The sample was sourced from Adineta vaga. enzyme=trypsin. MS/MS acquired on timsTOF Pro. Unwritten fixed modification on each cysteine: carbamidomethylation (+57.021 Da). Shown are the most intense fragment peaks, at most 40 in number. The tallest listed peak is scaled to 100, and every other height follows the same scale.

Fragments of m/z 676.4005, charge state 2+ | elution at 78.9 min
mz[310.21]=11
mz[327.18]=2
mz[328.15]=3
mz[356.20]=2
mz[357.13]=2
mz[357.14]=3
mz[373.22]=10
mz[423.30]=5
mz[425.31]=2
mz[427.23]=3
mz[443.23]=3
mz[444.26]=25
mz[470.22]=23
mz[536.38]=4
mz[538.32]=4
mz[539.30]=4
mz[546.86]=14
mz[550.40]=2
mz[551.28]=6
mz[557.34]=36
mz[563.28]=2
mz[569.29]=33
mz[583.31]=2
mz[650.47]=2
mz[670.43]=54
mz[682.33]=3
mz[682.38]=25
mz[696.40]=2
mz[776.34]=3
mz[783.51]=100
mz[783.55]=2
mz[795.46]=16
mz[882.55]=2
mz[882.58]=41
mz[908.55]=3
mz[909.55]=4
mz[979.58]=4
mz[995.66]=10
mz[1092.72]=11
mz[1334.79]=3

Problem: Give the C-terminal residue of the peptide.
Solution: That is arginine (R).

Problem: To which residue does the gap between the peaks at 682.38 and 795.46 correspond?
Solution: Measured gap 113.08 versus residue mass 113.08: a match to leucine or isoleucine (L/I).

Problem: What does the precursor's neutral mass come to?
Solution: 1350.786 Da [(m/z − 1.00728) × 2].

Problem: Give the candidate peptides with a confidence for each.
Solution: {"SGDPLVLILAPTR": "99%"}

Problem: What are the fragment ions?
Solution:
y7	783.51
y6	670.43
y8	882.58
y5	557.34
b6	569.29
y4	444.26
b7	682.38
b5	470.22
b8	795.46
y10 2+	546.86
y10	1092.72
int(PLV)	310.21
y3	373.22
y9	995.66
b6-H2O	551.28
int(PLVL)	423.30
b10	979.58
int(PLVLI)	536.38
b4	357.14
y4-NH3	427.23
b9	908.55
y3-NH3	356.20

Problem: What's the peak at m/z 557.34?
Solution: What appears at m/z 557.34 is y5, namely the last 5 residues (LAPTR), charge 1+.

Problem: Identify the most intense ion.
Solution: The ion observed at m/z 783.51 is y7. It represents the last 7 residues (LILAPTR), charge 1+.